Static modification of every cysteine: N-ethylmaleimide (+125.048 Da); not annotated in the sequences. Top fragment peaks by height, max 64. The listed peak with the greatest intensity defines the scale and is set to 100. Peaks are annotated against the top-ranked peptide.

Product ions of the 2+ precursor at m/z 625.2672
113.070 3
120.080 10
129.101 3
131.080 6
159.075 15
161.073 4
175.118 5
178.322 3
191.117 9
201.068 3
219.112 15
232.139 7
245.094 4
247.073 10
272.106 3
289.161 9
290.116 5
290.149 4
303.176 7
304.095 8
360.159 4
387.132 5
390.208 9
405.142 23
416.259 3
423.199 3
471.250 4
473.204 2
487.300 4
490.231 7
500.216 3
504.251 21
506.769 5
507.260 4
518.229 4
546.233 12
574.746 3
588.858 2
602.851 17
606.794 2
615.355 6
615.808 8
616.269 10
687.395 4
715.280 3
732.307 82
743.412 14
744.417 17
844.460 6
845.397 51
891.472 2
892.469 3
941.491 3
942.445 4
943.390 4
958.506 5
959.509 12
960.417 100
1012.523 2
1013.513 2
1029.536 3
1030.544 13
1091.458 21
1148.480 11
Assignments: y1 175.118; y2 232.139; y3 289.161; y4 390.208; y5 504.251; y6 732.307; y7 845.397; y7^2 423.199; y8 960.417; y9 1091.458; y9^2 546.233; y10 1148.480; y10^2 574.746; b2 159.075; b3 290.116; b4 405.142; b5 518.229; y6-NH3 715.280; y8-NH3 943.390; b3-H2O 272.106; b4-H2O 387.132; b5-H2O 500.216; a2 131.080; a5 490.231; int MD 247.073; int GMD 304.095; int MDL 360.159
Proposed sequence: TGMDLCNTGGR - very strong
Mods: only the fixed ones; Molecular formula: C48H80N16O19S2; Calculated monoisotopic mass: 1248.5227 Da; Error: -2.3 ppm; Share of listed intensity explained: 66%; Backbone bonds with an ion: 10 of 10; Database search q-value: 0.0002; Specificity: one end was not made by the enzyme

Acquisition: Organisms in this study: Yarrowia lipolytica and Rhodotorula toruloides. Experimental condition: strain: IFO0880; material: cells; method: label-free data-dependent acquisition, Orbitrap Fusion Lumos. Peptides were produced with trypsin as the protease. The peptide ions were fragmented by HCD.